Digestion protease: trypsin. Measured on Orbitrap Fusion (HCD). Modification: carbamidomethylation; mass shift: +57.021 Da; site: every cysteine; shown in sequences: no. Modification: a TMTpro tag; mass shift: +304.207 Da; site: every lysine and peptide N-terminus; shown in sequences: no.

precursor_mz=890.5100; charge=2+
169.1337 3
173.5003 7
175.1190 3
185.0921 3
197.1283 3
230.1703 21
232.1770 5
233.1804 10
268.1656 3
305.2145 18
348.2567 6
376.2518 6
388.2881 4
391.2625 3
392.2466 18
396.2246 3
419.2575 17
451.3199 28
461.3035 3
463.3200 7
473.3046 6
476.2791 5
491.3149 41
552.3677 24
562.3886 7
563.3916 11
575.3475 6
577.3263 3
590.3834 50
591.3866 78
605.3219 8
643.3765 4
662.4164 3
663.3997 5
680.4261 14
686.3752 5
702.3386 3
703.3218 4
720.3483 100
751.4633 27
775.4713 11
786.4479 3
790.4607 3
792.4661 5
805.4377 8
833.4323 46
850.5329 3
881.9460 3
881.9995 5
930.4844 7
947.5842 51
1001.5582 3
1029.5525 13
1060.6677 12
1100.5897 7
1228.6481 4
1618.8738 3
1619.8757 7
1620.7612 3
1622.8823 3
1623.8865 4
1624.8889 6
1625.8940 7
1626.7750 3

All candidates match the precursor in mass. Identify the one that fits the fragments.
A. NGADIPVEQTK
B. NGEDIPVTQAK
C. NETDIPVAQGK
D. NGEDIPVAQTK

It's D: NGEDIPVAQTK. Totals of matched b and y ions: 7 for A, 12 for B, 2 for C and 16 for D.

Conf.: very high
Ion assignments: {"451.3199": "y1", "552.3677": "y2", "680.4261": "y3", "751.4633": "y4", "850.5329": "y5", "947.5842": "y6", "1060.6677": "y7", "419.2575": "b1", "476.2791": "b2", "605.3219": "b3", "720.3483": "b4", "833.4323": "b5", "930.4844": "b6", "1029.5525": "b7", "1100.5897": "b8", "1228.6481": "b9", "662.4164": "y3-H2O", "663.3997": "y3-NH3", "702.3386": "b4-H2O", "703.3218": "b4-NH3", "391.2625": "a1", "577.3263": "a3", "805.4377": "a5", "1001.5582": "a7", "881.9995": "prec-NH3++", "169.1337": "int. PV-CO", "197.1283": "int. PV", "268.1656": "int. PVA", "396.2246": "int. PVAQ", "305.2145": "intact tag"}